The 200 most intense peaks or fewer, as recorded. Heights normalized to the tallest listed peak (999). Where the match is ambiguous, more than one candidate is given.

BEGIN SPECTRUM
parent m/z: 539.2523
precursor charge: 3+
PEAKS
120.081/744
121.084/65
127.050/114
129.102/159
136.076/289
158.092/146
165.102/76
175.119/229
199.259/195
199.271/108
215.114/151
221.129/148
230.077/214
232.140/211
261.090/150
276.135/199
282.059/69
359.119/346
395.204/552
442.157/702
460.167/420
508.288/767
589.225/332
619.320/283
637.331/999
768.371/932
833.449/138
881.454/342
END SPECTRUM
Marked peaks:
637.331  y5
768.371  y6
508.288  y4
120.081  imm F
442.157  b4-H2O
395.204  y3
460.167  b4
359.119  b3
881.454  y7
589.225  b5-H2O
136.076  imm Y
619.320  y5-H2O
175.119  y1
230.077  b2
232.140  y2
276.135  int FQ
215.114  y2-NH3
261.090  int ME
158.092  y1-NH3
121.084  imm F isotope
Leading candidate: [+57.0215]-DGETFQLMELYGR (confidence 75%)

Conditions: The sample derives from Rattus norvegicus. Sample details: method: nanoLC-MS/MS, data-dependent acquisition, label-free. Digestion of the proteins employed trypsin.